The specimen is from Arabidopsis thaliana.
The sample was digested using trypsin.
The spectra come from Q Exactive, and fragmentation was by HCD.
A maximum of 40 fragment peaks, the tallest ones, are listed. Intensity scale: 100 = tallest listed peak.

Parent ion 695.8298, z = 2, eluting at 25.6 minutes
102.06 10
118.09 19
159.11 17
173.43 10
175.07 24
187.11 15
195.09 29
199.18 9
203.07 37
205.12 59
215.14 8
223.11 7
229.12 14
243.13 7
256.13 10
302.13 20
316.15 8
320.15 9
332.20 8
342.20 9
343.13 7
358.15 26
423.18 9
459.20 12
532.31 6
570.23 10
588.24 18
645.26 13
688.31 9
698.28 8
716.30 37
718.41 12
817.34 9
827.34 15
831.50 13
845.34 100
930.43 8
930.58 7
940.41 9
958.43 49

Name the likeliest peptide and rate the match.
GHYTEGAELIDSV
Posterior probability: 99%
Alternative assignments: none close

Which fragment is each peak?
b8: 845.34
y2: 205.12
b9: 958.43
b7: 716.30
int(DS): 203.07
b2: 195.09
b3: 358.15
int(DS-CO): 175.07
y3-H2O: 302.13
y1: 118.09
b5: 588.24
y2-H2O: 187.11
b8-H2O: 827.34
int(ID): 229.12
b6: 645.26
b4: 459.20
b5-H2O: 570.23
imm. E: 102.06
int(LID): 342.20
b9-H2O: 940.41
y3: 320.15
a8: 817.34
b8^2: 423.18
a7: 688.31
int(EL-CO): 215.14
int(IDS): 316.15
b7-H2O: 698.28
int(EL): 243.13

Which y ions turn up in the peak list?
y1, y2 and y3.

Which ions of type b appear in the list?
b2, b3, b4, b5, b6, b7, b8 and b9.

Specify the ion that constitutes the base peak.
Ion b8 is the peak at m/z 845.34: the first 8 residues (GHYTEGAE), charge 1+.

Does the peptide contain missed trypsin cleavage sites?
It has none.